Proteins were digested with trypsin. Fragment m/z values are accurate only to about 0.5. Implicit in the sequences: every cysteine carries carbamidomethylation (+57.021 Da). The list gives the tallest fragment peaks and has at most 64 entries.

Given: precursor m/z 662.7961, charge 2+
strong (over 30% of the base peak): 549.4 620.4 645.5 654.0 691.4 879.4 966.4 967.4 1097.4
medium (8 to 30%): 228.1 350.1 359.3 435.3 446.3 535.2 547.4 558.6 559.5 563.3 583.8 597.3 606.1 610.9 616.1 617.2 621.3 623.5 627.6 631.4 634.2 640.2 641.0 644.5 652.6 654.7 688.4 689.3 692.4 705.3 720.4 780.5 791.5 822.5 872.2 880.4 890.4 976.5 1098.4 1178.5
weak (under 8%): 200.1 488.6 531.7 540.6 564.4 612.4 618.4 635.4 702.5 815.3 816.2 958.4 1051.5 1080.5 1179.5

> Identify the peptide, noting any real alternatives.
1. NLMSGMAGQCQK: almost certain, 99%

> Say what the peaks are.
435.3	y(3) +CQK
563.3	y(4) +Q
620.4	y(5) +G
691.4	y(6) +A
822.5	y(7) +M
879.4	y(8) +G
966.4	y(9) +S
1097.4	y(10) +M
549.4	y(10)²⁺
606.1	y(11)²⁺ +L
228.1	b(2) +NL
359.3	b(3) +M
446.3	b(4) +S
634.2	b(6) +GM
705.3	b(7) +A
890.4	b(9) +GQ
1178.5	b(11) +CQ
1080.5	y(10)-NH3
617.2	b(6)-NH3
688.4	b(7)-NH3
200.1	a(2)
654.0	prec-H2O²⁺
564.4	y(4) M+1
621.3	y(5) M+1
689.3	b(7)-NH3 M+1
692.4	y(6) M+1
880.4	y(8) M+1
967.4	y(9) M+1
1098.4	y(10) M+1
1179.5	b(11) M+1

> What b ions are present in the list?
b2, b3, b4, b6, b7, b9 and b11.

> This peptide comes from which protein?
long-chain-fatty-acid--CoA ligase (A0A8W8IL50), residues 257 to 268 (shared; other genes: 2).